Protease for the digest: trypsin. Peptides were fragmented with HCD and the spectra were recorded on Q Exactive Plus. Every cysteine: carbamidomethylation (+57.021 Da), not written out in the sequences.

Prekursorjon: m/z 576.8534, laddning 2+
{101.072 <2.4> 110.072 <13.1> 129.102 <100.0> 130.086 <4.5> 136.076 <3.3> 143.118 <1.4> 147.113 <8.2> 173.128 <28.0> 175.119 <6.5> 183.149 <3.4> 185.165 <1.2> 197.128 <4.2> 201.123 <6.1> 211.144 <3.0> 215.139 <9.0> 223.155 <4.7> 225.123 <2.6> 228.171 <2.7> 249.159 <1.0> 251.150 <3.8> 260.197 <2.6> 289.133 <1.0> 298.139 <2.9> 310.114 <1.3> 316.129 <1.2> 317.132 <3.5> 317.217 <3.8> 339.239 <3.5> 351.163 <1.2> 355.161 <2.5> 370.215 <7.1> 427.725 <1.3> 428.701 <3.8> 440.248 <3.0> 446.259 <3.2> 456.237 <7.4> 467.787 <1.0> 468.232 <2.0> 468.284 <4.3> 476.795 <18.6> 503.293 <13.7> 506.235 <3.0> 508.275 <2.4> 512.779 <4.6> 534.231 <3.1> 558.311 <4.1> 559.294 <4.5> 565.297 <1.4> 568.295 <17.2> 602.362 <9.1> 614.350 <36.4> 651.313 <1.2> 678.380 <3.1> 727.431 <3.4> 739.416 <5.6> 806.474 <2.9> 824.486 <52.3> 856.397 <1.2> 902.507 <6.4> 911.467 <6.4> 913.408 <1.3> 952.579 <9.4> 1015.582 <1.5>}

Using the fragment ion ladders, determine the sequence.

The precursor sits at m/z 576.8534 with charge 2+, so the neutral mass is 1151.692 Da.

y ions read from the C-terminal end; the starting point is water plus a proton (19.018):
y1 147.113: +128.095 = K
y2 260.197: +113.084 = L/I
y3 317.217: +57.020 = G
y4 446.259: +129.042 = E
y6 614.350: +168.091 = a mass that would fit A + P
y7 727.431: +113.081 = L/I
y8 824.486: +97.055 = P
y9 952.579: +128.093 = K
The gap from the last y ion to the whole peptide (MH+) is 200.12, which corresponds to a mass that would fit L/I + S, or T + V

That gives [200.12]KPL[168.091]EGLK; these steps do not settle the rest. L stands for leucine or isoleucine, which have the same mass.

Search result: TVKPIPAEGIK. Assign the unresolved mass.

Gap 200.12 -> TV (200.116)
Gap 168.091 -> PA (168.090)
Total: 1151.691 Da calculated, 1151.692 Da from the precursor.

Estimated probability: 99%
Peak identities:
- y(1) +K, 147.113
- y(2) +I, 260.197
- y(3) +G, 317.217
- y(4) +E, 446.259
- y(6) +PA, 614.350
- y(7) +I, 727.431
- y(8) +P, 824.486
- y(9) +K, 952.579
- y(9)^2, 476.795
- b(2) +TV, 201.123
- y(1)-H2O, 129.102
- y(1)-NH3, 130.086
- y(8)-H2O, 806.474
- y(9)-H2O^2, 467.787
- y(9)-NH3^2, 468.284
- a(2), 173.128
- int. PAE, 298.139
- int. KPI, 339.239
- int. PAEG, 355.161
- int. PIPAE, 508.275
- int. PIPAEG, 565.297